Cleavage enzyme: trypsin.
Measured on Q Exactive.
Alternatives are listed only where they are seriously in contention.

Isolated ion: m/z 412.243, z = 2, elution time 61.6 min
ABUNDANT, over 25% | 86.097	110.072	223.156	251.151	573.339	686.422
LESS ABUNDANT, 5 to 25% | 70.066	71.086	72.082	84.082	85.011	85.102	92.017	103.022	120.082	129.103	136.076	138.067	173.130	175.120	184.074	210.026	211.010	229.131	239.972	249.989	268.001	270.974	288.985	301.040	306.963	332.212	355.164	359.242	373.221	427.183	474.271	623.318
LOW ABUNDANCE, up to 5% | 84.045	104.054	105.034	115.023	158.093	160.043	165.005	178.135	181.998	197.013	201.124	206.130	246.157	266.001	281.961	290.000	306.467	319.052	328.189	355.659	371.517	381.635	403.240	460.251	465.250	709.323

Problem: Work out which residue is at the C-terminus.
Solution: Arginine, symbol R.

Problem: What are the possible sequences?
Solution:
#1 HLVDIAR: confident, 99%

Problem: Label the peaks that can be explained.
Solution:
  72.08 Imm-V
  86.10 Imm-L/I
  110.07 Imm-H
  158.09 y1-NH3+
  175.12 y1+
  223.16 a2+
  229.13 y2-NH3+
  246.16 y2+
  251.15 b2+
  328.19 int(LVD)
  332.21 b3-H2O+
  359.24 y3+
  403.24 parent-H2O++
  465.25 b4+
  474.27 y4+
  573.34 y5+
  686.42 y6+